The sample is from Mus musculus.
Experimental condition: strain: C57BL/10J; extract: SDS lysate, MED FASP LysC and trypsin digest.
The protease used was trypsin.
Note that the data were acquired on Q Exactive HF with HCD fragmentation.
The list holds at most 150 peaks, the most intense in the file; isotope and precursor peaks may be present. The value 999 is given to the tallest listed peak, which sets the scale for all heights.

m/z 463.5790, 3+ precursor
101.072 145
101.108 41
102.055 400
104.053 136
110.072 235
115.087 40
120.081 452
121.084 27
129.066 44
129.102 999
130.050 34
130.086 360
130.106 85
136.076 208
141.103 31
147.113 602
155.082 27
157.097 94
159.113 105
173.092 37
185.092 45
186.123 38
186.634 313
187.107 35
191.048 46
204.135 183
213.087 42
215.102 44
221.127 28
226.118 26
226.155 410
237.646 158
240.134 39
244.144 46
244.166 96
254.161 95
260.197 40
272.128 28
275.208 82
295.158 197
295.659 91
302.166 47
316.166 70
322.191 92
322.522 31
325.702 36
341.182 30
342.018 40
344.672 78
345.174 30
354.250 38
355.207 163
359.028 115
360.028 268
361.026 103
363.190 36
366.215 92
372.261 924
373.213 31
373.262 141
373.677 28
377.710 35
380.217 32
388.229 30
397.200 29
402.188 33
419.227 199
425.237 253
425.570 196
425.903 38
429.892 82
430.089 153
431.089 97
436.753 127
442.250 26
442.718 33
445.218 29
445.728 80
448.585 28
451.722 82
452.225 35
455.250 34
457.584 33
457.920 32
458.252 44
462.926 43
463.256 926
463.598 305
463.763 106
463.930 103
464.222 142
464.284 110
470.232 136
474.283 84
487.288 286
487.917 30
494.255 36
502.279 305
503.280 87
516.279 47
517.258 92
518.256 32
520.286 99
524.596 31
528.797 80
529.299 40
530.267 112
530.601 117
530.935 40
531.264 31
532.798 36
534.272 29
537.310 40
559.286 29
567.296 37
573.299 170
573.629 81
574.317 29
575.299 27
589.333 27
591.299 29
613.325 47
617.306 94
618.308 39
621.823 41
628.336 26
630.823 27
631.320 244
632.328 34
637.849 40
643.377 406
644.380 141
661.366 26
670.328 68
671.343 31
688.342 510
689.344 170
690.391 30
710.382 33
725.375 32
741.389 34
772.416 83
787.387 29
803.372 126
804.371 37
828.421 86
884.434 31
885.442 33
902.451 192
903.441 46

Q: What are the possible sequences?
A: DPRTFEGVDPKK
Confidence in the match: almost certain
Close rivals: none in contention

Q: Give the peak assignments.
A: 147.11 (y1); 275.21 (y2); 372.26 (y3); 186.63 (y3(2+)); 487.29 (y4); 643.38 (y6); 322.19 (y6(2+)); 772.42 (y7); 425.24 (y11(3+)); 213.09 (b2); 470.23 (b4); 617.31 (b5); 373.68 (b6(2+)); 803.37 (b7); 402.19 (b7(2+)); 451.72 (b8(2+)); 129.10 (y1-H2O); 130.09 (y1-NH3); 354.25 (y3-H2O); 377.71 (y7-H2O(2+)); 884.43 (b8-H2O); 442.72 (b8-H2O(2+)); 185.09 (a2); 341.18 (internal-DPK); 355.21 (internal-PRT); 502.28 (internal-PRTF); 631.32 (internal-PRTFE); 688.34 (internal-PRTFEG); 101.11 (immonium K); 102.06 (immonium E); 120.08 (immonium F); 121.08 (immonium F isotope); 130.11 (y1-H2O isotope); 373.26 (y3 isotope); 425.57 (y11(3+) isotope); 425.90 (y11(3+) 2nd isotope); 452.23 (b8(2+) isotope); 503.28 (internal-PRTF isotope); 618.31 (b5 isotope); 632.33 (internal-PRTFE isotope); 644.38 (y6 isotope); 689.34 (internal-PRTFEG isotope); 804.37 (b7 isotope); 885.44 (b8-H2O isotope)